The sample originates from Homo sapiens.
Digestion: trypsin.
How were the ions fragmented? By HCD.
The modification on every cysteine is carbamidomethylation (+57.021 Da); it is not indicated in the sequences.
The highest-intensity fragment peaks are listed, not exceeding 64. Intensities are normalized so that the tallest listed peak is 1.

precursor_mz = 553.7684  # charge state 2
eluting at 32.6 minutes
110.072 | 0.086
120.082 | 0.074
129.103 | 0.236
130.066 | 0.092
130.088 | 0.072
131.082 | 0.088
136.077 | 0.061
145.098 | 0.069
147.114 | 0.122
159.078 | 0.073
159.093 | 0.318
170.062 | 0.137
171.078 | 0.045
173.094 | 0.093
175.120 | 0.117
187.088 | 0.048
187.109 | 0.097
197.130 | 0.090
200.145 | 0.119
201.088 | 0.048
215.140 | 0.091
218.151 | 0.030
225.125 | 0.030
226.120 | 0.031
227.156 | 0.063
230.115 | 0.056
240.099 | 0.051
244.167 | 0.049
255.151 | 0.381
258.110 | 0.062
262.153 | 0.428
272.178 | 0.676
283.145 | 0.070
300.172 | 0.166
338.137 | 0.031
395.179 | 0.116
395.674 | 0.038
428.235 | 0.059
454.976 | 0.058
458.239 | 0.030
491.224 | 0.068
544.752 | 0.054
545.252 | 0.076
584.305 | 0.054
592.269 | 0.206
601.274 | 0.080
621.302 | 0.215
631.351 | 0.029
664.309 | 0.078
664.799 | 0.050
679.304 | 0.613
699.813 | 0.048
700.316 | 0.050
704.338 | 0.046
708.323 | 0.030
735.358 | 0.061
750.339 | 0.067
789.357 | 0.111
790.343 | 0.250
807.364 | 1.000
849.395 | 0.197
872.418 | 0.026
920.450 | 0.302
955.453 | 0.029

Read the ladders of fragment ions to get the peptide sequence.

With a charge of 2+, the precursor at m/z 553.7684 amounts to 1105.522 Da as a neutral molecule.

Beginning at water plus a proton (19.018), read the y ions from the C-terminus:
y1 175.120: +156.102 = R
y2 262.153: +87.033 = S
y4 491.224: +229.071 = a mass that would fit D + N
y5 592.269: +101.045 = T
y6 679.304: +87.035 = S
y7 807.364: +128.060 = Q
y8 920.450: +113.086 = L/I
Subtract the last y ion from the whole peptide (MH+): 186.08 = W

We read the b series from the N-terminus, starting from a proton (1.007):
b2 300.172: +299.165 = a mass that would fit L/I + W
b3 428.235: +128.063 = Q

Result: WLQST[229.071 Da]SR, incomplete where a mass is shown. L stands for leucine or isoleucine, which have the same mass.

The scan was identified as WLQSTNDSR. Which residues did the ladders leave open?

The gap of 229.071 is ND, calculated 229.070.
Its calculated mass is 1105.515 Da, and the precursor gives 1105.522.

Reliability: 99%
Annotation: [(175.120, "y1 +R"), (262.153, "y2 +S"), (491.224, "y4 +ND"), (592.269, "y5 +T"), (679.304, "y6 +S"), (807.364, "y7 +Q"), (920.450, "y8 +L"), (300.172, "b2 +WL"), (428.235, "b3 +Q"), (789.357, "y7-18"), (790.343, "y7-17"), (395.179, "y7-18(2+)"), (395.674, "y7-17(2+)"), (272.178, "a2"), (545.252, "p-17(2+)"), (159.093, "immonium W")]